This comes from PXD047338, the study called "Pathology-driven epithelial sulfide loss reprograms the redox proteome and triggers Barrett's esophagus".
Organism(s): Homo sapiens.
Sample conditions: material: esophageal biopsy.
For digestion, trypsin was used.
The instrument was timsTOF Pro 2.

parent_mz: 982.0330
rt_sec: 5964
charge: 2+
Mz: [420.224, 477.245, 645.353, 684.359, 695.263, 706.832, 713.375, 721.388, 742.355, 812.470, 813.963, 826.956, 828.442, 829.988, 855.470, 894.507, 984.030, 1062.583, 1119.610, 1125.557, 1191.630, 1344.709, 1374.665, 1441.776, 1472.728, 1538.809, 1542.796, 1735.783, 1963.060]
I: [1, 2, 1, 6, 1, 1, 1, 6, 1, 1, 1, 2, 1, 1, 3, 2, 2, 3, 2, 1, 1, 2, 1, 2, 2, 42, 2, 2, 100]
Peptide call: [Gln->pyro-Glu]-QSILPPPQGPAPIPFQHR
Estimated confidence: 0.90
Monoisotopic mass: 1962.0476 Da | Precursor mass error: +2.0 ppm | Matched intensity: 87% | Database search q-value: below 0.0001 | Protein match: Epidermal growth factor receptor kinase substrate 8-like protein 2 (EPS8L2, Q9H6S3) | Protein positions: 196-213 | Order not fixed by the main ion series: Q1-L4, P7-Q8, P10-A11, P12-I13, P14-R18
Fragment matches: 1963.060 (p), 1538.809 (y14), 721.388 (y13^2), 684.359 (y5), 1062.583 (y9), 477.245 (internal-PPPQG), 894.507 (y7), 1119.610 (y10), 1441.776 (y13), 1344.709 (y12), 420.224 (internal-PPPQ)